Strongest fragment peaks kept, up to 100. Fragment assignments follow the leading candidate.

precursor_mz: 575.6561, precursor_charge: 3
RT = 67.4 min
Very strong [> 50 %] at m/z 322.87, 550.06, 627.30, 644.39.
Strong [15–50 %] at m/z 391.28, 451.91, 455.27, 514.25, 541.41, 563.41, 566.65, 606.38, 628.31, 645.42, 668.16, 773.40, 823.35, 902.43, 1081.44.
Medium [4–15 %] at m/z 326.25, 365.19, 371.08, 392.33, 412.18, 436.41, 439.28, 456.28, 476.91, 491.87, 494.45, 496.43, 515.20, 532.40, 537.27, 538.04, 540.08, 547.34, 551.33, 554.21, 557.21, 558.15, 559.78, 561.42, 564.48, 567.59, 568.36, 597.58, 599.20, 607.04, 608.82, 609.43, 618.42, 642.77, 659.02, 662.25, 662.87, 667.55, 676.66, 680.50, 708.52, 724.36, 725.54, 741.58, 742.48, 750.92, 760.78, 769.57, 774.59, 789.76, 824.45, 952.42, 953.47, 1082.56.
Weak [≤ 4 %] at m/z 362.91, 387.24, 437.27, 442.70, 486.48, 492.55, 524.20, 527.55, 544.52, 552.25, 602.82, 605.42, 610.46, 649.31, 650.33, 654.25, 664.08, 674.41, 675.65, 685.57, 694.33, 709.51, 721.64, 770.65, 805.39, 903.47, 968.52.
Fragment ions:
y3 +PFK 391.28
y5 +GV 547.34
y6 +P 644.39
y6^2+ 322.87
y7 +E 773.40
y8 +E 902.43
y8^2+ 451.91
y10^2+ +PV 550.06
y11^2+ +I 606.38
b5 514.25
b6 +I 627.30
b7 +P 724.36
b8 +V 823.35
b8^2+ 412.18
b9 +E 952.42
b9^2+ 476.91
b10 +E 1081.44
b10^2+ 541.41
b13^2+ +PGV 668.16
b13-H2O^2+ 659.02
b12-H2O^2+ or b6-H2O 609.43
y3 iso1 392.33
b5 iso1 515.20
b6 iso1 628.31
y6 iso1 645.42
b7 iso1 725.54
y7 iso1 774.59
b8 iso1 824.45
y8 iso1 903.47
b9 iso1 953.47
b10 iso1 1082.56
Putative IDs: {"IGITEIPVEEPGVPFK": "99%"}
Mass error: +4.0 ppm; Bond coverage: 8 of 15; Stretches of unproven order: I1-E5, G12-V13, P14-K16

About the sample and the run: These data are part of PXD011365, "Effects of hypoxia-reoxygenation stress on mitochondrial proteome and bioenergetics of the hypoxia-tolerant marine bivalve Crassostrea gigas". The sample derives from Magallana gigas. Conditions of this sample: material: gill mitochondria. The sample was digested using trypsin. Tandem mass spectra were obtained by CID. Fragment m/z values are accurate only to about 0.5.